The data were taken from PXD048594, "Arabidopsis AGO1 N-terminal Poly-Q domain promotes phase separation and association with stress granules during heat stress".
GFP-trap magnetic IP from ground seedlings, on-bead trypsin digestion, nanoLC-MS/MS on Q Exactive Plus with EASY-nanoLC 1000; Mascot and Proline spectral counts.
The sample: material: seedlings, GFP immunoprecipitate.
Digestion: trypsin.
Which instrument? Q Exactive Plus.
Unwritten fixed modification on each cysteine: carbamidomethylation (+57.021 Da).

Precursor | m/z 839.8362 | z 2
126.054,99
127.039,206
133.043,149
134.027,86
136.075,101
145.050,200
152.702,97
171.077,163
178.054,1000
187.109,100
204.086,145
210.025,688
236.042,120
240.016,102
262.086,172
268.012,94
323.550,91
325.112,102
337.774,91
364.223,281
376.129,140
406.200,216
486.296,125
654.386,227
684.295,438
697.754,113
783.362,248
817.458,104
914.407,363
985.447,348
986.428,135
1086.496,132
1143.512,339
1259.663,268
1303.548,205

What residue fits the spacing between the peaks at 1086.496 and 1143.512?
The residue mass of glycine (G) is 57.021, which matches the gap of 57.016.

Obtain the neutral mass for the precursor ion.
1677.658 Da, the result of (m/z minus 1.00728) times 2.

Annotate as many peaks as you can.
406.200 = y4, 684.295 = y6, 783.362 = y7, 914.407 = y8, 985.447 = y9, 1086.496 = y10, 1143.512 = y11, 1303.548 = y12, 262.086 = b2, 376.129 = b3, 133.043 = a1, 136.075 = immonium Y

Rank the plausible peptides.
CTNCGTAMVYDSGSR [99%]

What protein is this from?
PGR5-like protein 1A, chloroplastic (PGRL1A, Q8H112), residues 300 to 314; number of other genes with the same peptide: 1.

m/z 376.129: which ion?
m/z 376.129 represents b3, namely the first 3 residues (CTN), charge 1+.